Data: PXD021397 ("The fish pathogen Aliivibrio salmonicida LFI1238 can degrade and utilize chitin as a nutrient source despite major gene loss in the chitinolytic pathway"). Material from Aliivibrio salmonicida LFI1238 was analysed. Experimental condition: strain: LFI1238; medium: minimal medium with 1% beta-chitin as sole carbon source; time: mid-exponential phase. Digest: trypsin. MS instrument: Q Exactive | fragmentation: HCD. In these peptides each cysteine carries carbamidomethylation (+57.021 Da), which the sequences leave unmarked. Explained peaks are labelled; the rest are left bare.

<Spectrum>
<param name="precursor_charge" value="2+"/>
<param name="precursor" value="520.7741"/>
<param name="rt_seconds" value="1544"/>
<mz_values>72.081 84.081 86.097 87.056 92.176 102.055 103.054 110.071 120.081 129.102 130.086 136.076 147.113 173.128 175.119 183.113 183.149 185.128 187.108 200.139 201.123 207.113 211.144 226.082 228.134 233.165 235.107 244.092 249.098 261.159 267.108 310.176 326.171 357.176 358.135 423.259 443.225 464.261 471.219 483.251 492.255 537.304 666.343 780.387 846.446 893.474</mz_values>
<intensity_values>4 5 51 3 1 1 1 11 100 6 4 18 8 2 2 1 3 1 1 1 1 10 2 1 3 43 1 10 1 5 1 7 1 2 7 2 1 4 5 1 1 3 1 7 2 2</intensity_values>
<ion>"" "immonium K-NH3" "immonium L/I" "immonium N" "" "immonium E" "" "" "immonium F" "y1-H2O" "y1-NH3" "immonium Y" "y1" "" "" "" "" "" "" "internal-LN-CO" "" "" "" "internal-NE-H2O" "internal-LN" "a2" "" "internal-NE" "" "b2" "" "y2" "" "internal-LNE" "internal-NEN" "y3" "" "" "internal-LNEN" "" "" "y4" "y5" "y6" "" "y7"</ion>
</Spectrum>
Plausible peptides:
#1 FLNENLYK (prob. 0.99)
Monoisotopic mass: 1039.5338 Da; Mass error: -0.2 ppm; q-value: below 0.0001; Species: Aliivibrio salmonicida; Measured neutral mass: 1039.534 Da